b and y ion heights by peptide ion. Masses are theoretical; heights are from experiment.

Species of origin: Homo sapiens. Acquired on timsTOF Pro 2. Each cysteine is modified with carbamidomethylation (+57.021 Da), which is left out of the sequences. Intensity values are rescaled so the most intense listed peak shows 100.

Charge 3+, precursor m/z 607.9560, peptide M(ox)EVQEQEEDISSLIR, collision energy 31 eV
277.085 = 55 <b(2)>; 288.203 = 34 <y(2)>; 376.154 = 95 <b(3)>; 401.287 = 77 <y(3)>; 488.319 = 27 <y(4)>; 504.212 = 47 <b(4)>; 575.351 = 72 <y(5)>; 633.255 = 35 <b(5)>
688.435 = 43 <y(6)>; 723.857 = 100 <y(12)++>; 761.313 = 41 <b(6)>; 803.462 = 24 <y(7)>; 890.356 = 52 <b(7)>; 932.505 = 65 <y(8)>; 1019.399 = 39 <b(8)>; 1061.547 = 45 <y(9)>
1134.426 = 47 <b(9)>

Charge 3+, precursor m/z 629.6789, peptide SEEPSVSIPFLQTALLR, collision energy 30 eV
217.082 = 42 <b(2)>; 288.203 = 79 <y(2)>; 351.219 = 60 <y(6)++>; 401.287 = 37 <y(3)>; 472.324 = 74 <y(4)>; 529.821 = 43 <y(9)++>; 573.372 = 55 <y(5)>; 629.278 = 18 <b(6)>
701.430 = 100 <y(6)>; 716.310 = 46 <b(7)>; 814.515 = 22 <y(7)>; 829.394 = 29 <b(8)>; 835.977 = 46 <y(15)++>; 961.583 = 45 <y(8)>; 1058.636 = 58 <y(9)>

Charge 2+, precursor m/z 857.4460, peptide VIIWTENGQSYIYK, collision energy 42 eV
326.244 = 84 <b(3)>; 423.260 = 69 <y(3)>; 512.323 = 100 <b(4)>; 972.479 = 86 <y(8)>; 1101.521 = 41 <y(9)>; 1202.569 = 94 <y(10)>; 1388.648 = 98 <y(11)>; 1501.732 = 77 <y(12)>

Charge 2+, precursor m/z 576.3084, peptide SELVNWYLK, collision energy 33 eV
217.082 = 65 <b(2)>; 260.197 = 64 <y(2)>; 330.166 = 60 <b(3)>; 423.260 = 33 <y(3)>; 429.234 = 58 <b(4)>; 609.340 = 45 <y(4)>; 723.382 = 54 <y(5)>; 729.357 = 57 <b(6)>
822.451 = 37 <y(6)>; 935.535 = 100 <y(7)>; 1064.578 = 21 <y(8)>

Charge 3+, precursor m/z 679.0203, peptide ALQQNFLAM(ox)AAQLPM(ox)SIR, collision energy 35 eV
441.246 = 51 <b(4)>; 619.323 = 51 <y(5)>; 732.407 = 99 <y(6)>; 860.466 = 42 <y(7)>; 1002.540 = 100 <y(9)>

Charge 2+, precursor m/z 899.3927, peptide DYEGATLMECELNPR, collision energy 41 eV
272.172 = 25 <y(2)>; 386.215 = 68 <y(3)>; 408.140 = 74 <b(3)>; 465.162 = 100 <b(4)>; 536.199 = 48 <b(5)>; 628.341 = 26 <y(5)>; 637.246 = 86 <b(6)>; 750.330 = 47 <b(7)>
788.372 = 68 <y(6)>; 881.371 = 39 <b(8)>; 917.415 = 11 <y(7)>; 1010.414 = 47 <b(9)>; 1048.455 = 32 <y(8)>; 1161.539 = 22 <y(9)>; 1262.587 = 47 <y(10)>; 1333.624 = 33 <y(11)>
1526.614 = 54 <b(13)>

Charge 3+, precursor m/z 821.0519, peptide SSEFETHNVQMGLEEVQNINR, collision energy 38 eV
322.677 = 14 <y(5)++>; 402.246 = 34 <y(3)>; 516.225 = 73 <b(9)++>; 516.289 = 71 <y(4)>; 580.225 = 38 <b(5)>; 580.254 = 95 <b(10)++>; 644.347 = 87 <y(5)>; 645.775 = 100 <b(11)++>
651.827 = 68 <y(11)++>; 674.285 = 86 <b(12)++>; 730.827 = 61 <b(13)++>; 743.416 = 48 <y(6)>; 795.349 = 61 <b(14)++>; 822.412 = 83 <y(14)++>; 859.870 = 81 <b(15)++>; 872.458 = 66 <y(7)>
932.374 = 36 <b(8)>; 1001.501 = 47 <y(8)>; 1031.443 = 42 <b(9)>; 1114.585 = 51 <y(9)>; 1144.042 = 68 <y(19)++>; 1159.501 = 33 <b(10)>; 1171.607 = 64 <y(10)>; 1347.563 = 66 <b(12)>

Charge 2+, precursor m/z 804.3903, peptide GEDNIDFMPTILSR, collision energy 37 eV
302.098 = 86 <b(3)>; 375.235 = 75 <y(3)>; 416.141 = 75 <b(4)>; 529.225 = 86 <b(5)>; 589.367 = 72 <y(5)>; 644.252 = 64 <b(6)>; 686.420 = 100 <y(6)>; 791.321 = 87 <b(7)>
817.460 = 90 <y(7)>; 922.361 = 62 <b(8)>; 964.528 = 31 <y(8)>; 1079.555 = 65 <y(9)>; 1192.639 = 93 <y(10)>; 1346.630 = 67 <b(12)>

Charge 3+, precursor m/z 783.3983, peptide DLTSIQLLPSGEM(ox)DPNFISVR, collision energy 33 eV
361.219 = 53 <y(3)>; 417.198 = 32 <b(4)>; 474.251 = 20 <y(8)++>; 474.303 = 48 <y(4)>; 530.282 = 46 <b(5)>; 621.372 = 46 <y(5)>; 658.341 = 43 <b(6)>; 684.317 = 66 <y(12)++>
732.843 = 100 <y(13)++>; 735.415 = 20 <y(6)>; 771.425 = 31 <b(7)>; 789.385 = 90 <y(14)++>; 832.468 = 40 <y(7)>; 845.927 = 58 <y(15)++>; 884.509 = 36 <b(8)>; 947.495 = 38 <y(8)>
966.498 = 60 <y(17)++>; 1060.538 = 38 <y(19)++>; 1094.530 = 26 <y(9)>; 1223.573 = 22 <y(10)>; 1464.679 = 11 <y(13)>

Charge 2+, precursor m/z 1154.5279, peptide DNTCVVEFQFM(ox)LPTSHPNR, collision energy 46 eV
386.215 = 81 <y(3)>; 523.274 = 68 <y(4)>; 590.224 = 79 <b(5)>; 689.292 = 48 <b(6)>; 808.406 = 53 <y(7)>; 818.335 = 51 <b(7)>; 921.490 = 73 <y(8)>; 1215.594 = 100 <y(10)>

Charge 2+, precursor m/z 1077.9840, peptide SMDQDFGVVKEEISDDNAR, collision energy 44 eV
360.199 = 100 <y(3)>; 677.285 = 52 <y(6)>; 724.261 = 52 <b(6)>; 790.369 = 48 <y(7)>; 880.351 = 53 <b(8)>; 1107.514 = 40 <b(10)>

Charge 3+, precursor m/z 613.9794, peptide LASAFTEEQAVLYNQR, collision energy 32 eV
272.160 = 21 <b(3)>; 303.178 = 32 <y(2)>; 343.198 = 23 <b(4)>; 417.220 = 31 <y(3)>; 490.266 = 64 <b(5)>; 580.284 = 100 <y(4)>; 693.368 = 60 <y(5)>; 720.356 = 18 <b(7)>
749.370 = 14 <y(12)++>; 792.436 = 61 <y(6)>; 849.399 = 23 <b(8)>; 863.473 = 23 <y(7)>; 863.923 = 23 <y(15)++>; 977.457 = 17 <b(9)>; 991.532 = 13 <y(8)>; 1048.495 = 2 <b(10)>
1120.575 = 31 <y(9)>; 1147.563 = 20 <b(11)>; 1249.617 = 21 <y(10)>

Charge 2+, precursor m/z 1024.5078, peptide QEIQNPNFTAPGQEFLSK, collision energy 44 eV
234.145 = 66 <y(2)>; 258.108 = 52 <b(2)>; 347.229 = 46 <y(3)>; 371.193 = 53 <b(3)>; 494.297 = 47 <y(4)>; 499.251 = 46 <b(4)>; 613.294 = 100 <b(5)>; 808.420 = 45 <y(7)>
905.473 = 65 <y(8)>; 971.458 = 37 <b(8)>; 976.510 = 51 <y(9)>; 1072.506 = 53 <b(9)>; 1077.557 = 52 <y(10)>; 1143.543 = 37 <b(10)>; 1224.626 = 28 <y(11)>; 1435.722 = 25 <y(13)>
1549.765 = 9 <y(14)>; 1554.718 = 58 <b(14)>